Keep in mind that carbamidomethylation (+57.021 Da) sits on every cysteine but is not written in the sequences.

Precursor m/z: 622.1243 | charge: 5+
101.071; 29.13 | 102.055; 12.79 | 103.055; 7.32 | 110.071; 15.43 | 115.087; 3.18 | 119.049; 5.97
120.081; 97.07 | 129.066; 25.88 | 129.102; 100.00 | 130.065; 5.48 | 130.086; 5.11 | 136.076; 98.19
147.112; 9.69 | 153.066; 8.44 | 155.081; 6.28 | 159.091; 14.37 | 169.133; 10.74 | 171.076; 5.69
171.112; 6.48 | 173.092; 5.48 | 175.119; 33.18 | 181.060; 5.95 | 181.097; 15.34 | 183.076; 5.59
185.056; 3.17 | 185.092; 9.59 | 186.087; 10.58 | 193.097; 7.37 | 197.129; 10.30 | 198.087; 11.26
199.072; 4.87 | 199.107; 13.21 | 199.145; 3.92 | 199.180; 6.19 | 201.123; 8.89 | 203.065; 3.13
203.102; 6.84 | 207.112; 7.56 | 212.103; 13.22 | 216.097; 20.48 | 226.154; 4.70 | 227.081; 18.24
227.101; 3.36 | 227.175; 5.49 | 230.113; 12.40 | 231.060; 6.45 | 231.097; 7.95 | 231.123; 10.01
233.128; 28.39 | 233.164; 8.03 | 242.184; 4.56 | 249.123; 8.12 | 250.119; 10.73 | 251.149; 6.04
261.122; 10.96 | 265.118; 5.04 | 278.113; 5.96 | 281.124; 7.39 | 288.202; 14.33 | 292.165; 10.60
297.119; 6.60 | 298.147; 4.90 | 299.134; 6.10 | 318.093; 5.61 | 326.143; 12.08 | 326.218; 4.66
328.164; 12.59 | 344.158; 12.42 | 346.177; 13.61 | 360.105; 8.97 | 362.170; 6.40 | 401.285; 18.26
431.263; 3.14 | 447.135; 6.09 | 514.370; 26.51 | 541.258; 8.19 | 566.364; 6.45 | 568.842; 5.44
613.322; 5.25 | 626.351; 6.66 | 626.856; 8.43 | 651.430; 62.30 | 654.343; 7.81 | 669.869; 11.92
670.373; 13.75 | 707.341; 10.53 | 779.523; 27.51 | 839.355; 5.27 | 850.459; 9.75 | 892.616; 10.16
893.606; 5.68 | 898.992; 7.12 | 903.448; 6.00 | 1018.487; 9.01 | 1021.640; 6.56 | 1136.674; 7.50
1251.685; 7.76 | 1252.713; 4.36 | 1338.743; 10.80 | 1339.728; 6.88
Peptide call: GATNPYTEANYKPTFLSDDELKHLILR (0.99)
Chemical formula: C140H216N36O44
Theoretical neutral mass: 3105.5771 Da
Explained intensity: 71%
Backbone bonds with an ion: 16 of 26
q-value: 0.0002
Source protein: Basic helix-loop-helix ARNT-like protein 1 (BMAL1, O00327)
Position in protein: 127-153
Measured neutral mass: 3105.585 Da
Stretches of unproven order: G1-A2, P5-K12, T14-L16
Ions assigned:
a2 101.071
Imm-E 102.055
Imm-H 110.071
Imm-F 120.081
b2 129.066
Imm-Y 136.076
internal AT-H2O 155.081
internal PT-CO 171.112
internal AT 173.092
y1 175.119
internal PT-H2O 181.097
internal SD-H2O 185.056
internal AN 186.087
internal TN-H2O 198.087
internal PT 199.107
internal LI-CO 199.180
internal LS 201.123
internal SD 203.065
internal TE-CO 203.102
b3-H2O 212.103
internal TN 216.097
internal KP 226.154
internal LI 227.175
b3 230.113
internal DD 231.060
internal TE 231.097
internal PY-CO 233.128
internal LK 242.184
internal TF 249.123
internal NY-CO 250.119
internal HL 251.149
internal PY 261.122
internal YT 265.118
internal NY 278.113
y2 288.202
internal YK 292.165
internal SDD 318.093
b4-H2O 326.143
y5^2+ 326.218
internal PTF-H2O 328.164
b4 344.158
internal PTF 346.177
internal DDE 360.105
internal PYT 362.170
y3 401.285
internal SDDE 447.135
y4 514.370
y9^2+ 568.842
y10^2+ 626.351
y10^2+ iso1 626.856
y5 651.430
y11^2+ 669.869
y11^2+ iso1 670.373
y6 779.523
y14^2+ 850.459
y7 892.616
y15^2+ 898.992
y8 1021.640
y9 1136.674
y10 1251.685
y11 1338.743

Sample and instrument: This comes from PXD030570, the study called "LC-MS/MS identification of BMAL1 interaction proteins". The biological material was derived from Homo sapiens. Peptides were generated by digestion with trypsin. Instrument: Q Exactive (fragmentation by HCD).